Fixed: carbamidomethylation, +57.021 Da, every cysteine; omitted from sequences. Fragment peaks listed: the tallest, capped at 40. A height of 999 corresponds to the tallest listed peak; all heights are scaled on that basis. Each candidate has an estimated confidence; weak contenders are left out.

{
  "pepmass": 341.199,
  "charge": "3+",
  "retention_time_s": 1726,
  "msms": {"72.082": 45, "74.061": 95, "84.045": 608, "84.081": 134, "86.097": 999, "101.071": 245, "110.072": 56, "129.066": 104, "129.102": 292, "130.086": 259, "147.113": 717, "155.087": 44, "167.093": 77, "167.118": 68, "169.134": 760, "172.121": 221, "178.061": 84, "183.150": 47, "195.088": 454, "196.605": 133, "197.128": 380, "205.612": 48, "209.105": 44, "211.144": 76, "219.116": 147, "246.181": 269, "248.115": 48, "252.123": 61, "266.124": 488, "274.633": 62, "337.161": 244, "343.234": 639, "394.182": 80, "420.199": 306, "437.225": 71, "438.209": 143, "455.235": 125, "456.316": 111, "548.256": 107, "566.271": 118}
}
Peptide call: GHAATQLPVK - very high, 99%
Chemical formula: C45H76N14O13; Monoisotopic mass: 1020.5716 Da; Share of listed intensity explained: 89%; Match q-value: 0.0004; Source protein: Large ribosomal subunit protein eL36 (rpl-36, P49181); Protein's organism: Caenorhabditis elegans; Precursor neutral mass: 1020.575 Da
Ion assignments: 72.082 (imm V), 74.061 (y1++), 84.045 (imm Q-NH3), 84.081 (imm K-NH3), 86.097 (imm L/I), 101.071 (imm Q), 110.072 (imm H), 129.102 (y1-H2O), 130.086 (y1-NH3), 147.113 (y1), 167.093 (a2), 169.134 (int PV-CO), 172.121 (y3++), 183.150 (int LP-CO), 195.088 (b2), 197.128 (int PV), 209.105 (int HA), 211.144 (int LP), 246.181 (y2), 248.115 (b3-H2O), 266.124 (b3), 274.633 (b6-H2O++), 337.161 (b4), 343.234 (y3), 420.199 (b5-H2O), 438.209 (b5), 456.316 (y4), 548.256 (b6-H2O), 566.271 (b6)

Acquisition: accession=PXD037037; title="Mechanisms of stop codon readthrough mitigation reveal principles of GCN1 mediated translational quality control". Organisms in this study: Caenorhabditis elegans and Homo sapiens. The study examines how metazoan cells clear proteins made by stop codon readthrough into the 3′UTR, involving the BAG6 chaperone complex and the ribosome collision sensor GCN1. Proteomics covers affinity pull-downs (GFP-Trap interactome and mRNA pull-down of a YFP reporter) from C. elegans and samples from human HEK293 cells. Proteins were digested with trypsin. Fragment spectra were generated by HCD and measured on Q Exactive HF.